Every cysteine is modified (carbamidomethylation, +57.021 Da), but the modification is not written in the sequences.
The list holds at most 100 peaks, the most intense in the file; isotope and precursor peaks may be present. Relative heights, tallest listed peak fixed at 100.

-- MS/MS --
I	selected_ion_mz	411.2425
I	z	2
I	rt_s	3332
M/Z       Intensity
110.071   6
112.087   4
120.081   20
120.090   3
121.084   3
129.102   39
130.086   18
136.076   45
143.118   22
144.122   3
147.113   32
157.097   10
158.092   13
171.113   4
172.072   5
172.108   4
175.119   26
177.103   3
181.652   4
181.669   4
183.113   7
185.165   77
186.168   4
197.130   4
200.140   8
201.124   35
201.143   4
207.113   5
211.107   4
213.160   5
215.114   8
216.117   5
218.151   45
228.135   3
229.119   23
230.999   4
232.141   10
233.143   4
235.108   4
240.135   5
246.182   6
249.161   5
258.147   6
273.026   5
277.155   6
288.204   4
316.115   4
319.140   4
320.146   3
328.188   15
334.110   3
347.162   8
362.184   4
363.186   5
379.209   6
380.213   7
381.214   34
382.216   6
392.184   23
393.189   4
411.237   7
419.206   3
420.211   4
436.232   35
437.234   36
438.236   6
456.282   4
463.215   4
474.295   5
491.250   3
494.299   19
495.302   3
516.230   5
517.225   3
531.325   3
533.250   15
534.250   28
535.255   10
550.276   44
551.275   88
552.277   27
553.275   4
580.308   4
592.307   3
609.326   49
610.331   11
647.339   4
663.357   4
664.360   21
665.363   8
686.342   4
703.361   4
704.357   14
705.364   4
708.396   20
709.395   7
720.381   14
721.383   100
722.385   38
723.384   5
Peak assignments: y1 +K at 147.11; y2 +A at 218.15; y3 +Y at 381.21; y4 +L at 494.30; y5 +D at 609.33; y6 +V at 708.40; b2 +LV at 213.16; b3 +D at 328.19; y1-H2O at 129.10; y1-NH3 at 130.09; y2-H2O at 200.14; y2-NH3 at 201.12; a2 at 185.17; internal DLY at 392.18; internal VDLY at 491.25; imm Y at 136.08; a2 M+1 at 186.17; y3 M+1 at 382.22; internal DLY M+1 at 393.19; y4 M+1 at 495.30; y5 M+1 at 610.33; y6 M+1 at 709.40
Candidate: LVDLYAK [0.99]
Modified residues: none; Theoretical neutral mass: 820.4695 Da; Error: +1.2 ppm; Matched intensity: 37%; Bonds covered: 6 of 6; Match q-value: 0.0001
Probable second peptide in the scan: VGINGFGR [z=2] - b2 at 157.10; y1 at 175.12; y2 at 232.14; y3 at 379.21; y4 at 436.23; y5 at 550.28; y6 at 663.36; y7 at 720.38

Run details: The sample material stems from Mycobacterium tuberculosis H37Rv. Protease: trypsin. Spectra from Orbitrap Eclipse.